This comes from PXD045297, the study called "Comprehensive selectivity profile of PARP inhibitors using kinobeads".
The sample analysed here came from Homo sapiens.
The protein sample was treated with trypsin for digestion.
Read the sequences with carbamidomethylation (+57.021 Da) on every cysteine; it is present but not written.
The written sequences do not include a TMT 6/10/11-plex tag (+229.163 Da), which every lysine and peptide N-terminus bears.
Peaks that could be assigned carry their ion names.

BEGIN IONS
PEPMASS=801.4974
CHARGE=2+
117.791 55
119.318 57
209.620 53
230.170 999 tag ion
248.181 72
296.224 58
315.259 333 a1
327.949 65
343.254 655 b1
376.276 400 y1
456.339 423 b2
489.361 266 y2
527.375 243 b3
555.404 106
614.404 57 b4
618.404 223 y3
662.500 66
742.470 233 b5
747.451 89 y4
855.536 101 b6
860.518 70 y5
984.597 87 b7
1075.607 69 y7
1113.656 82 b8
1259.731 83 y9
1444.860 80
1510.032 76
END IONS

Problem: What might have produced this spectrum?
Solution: LLASQLEEIK
ID confidence: high

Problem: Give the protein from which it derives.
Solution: Leucine zipper protein 1 (LUZP1, Q86V48), residues 335 to 344.

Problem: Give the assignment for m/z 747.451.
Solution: The peak at m/z 747.451 belongs to y4, i.e. the last 4 residues (EEIK), charge 1+.

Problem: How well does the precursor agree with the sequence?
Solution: With a calculated m/z of 801.4976, the error comes to -0.2 ppm.